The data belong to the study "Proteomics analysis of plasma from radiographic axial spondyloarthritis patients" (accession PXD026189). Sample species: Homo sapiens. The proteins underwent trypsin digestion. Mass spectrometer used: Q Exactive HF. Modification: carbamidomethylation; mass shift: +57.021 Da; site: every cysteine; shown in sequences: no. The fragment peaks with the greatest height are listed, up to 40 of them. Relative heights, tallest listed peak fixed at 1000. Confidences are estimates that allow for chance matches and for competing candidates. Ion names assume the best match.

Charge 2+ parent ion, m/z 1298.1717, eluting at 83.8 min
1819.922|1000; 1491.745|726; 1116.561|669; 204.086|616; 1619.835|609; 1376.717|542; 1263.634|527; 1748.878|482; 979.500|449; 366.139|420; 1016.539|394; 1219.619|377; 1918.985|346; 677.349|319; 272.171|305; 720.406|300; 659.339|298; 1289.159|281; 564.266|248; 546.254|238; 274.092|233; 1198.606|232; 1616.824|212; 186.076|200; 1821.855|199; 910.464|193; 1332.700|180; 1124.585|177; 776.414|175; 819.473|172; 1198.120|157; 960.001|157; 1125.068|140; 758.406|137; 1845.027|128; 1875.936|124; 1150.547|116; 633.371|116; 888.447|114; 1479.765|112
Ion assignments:
y2 +PR 272.17
y5 +FTL 633.37
y6 +S 720.41
y7 +V 819.47
y8 +C 979.50
y9 +H 1116.56
y10 +F 1263.63
y11 +L 1376.72
y12 +D 1491.75
y13 +K 1619.84
y14 +E 1748.88
y15 +A 1819.92
y15++ 910.46
y16 +V 1918.99
y16++ 960.00
y17++ +L 1016.54
y19++ +TD 1124.59
y20++ +F 1198.12
b5 564.27
b6 +L 677.35
b7 +V 776.41
b11 1219.62
b12 +L 1332.70
b13 +F 1479.77
b14 +H 1616.82
b16 +CV 1875.94
b5-H2O 546.25
b6-H2O 659.34
b7-H2O 758.41
prec-H2O++ 1289.16
Rank 1: SLFTDLVAEKDLFHCVSFTLPR
Match confidence: secure
Modified residues: only the fixed ones
Elemental formula: C119H183N29O34S
Monoisotopic mass: 2594.3203 Da
Precursor error: +3.3 ppm
Matched intensity: 81%
Cleavages seen: 16 of 21
Source protein: Pregnancy zone protein (PZP, P20742)
Species: Homo sapiens
Measured neutral mass: 2594.329 Da
Order taken from the database: S1-L2, T4-D5, F18-L20, P21-R22